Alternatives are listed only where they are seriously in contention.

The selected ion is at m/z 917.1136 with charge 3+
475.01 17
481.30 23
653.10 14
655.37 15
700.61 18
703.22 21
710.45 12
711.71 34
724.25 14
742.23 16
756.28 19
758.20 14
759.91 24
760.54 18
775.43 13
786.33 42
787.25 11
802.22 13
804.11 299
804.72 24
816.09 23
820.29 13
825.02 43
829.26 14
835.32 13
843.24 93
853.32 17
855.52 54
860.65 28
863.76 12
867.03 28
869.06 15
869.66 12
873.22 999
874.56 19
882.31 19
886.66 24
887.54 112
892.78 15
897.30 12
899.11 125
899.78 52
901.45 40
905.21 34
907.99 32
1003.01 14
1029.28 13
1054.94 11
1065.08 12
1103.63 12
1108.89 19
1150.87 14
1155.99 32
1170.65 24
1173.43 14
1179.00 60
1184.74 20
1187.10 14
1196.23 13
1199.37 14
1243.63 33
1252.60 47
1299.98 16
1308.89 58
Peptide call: C[Carbamidomethyl]VITDNIVNGIGAPM[Oxidation]LFDEDGKQIN
Conf.: fairly high
Not ruled out: none found
Modifications: carbamidomethylation on C1 and oxidation on M15 | Molecular formula: C117H189N31O41S2 | Precursor mass error: +3.3 ppm | Cleavages seen: 5 of 24 | Protein match: ATP-dependent Clp protease ATP-binding subunit ClpX (clpX, A0A2T5ILN0) | Protein positions: 391-415
Fragment annotation:
703.22,b6
711.71,y12++
843.24,b16++
873.22,b24+++
887.54,a8
901.45,y8-NH3
1243.63,b23-H2O++
1252.60,b23++

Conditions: The sample comes from Trichococcus patagoniensis. Recorded for this sample: strain: DSM 18806T; material: cells; treatment: growth at 0 °C; extract: French press lysate, in-gel tryptic digest; fraction: gel slice c. Protease for the digest: trypsin. Setup: LTQ Orbitrap, CID. Low-resolution MS/MS; allow 0.5 m/z on fragment masses.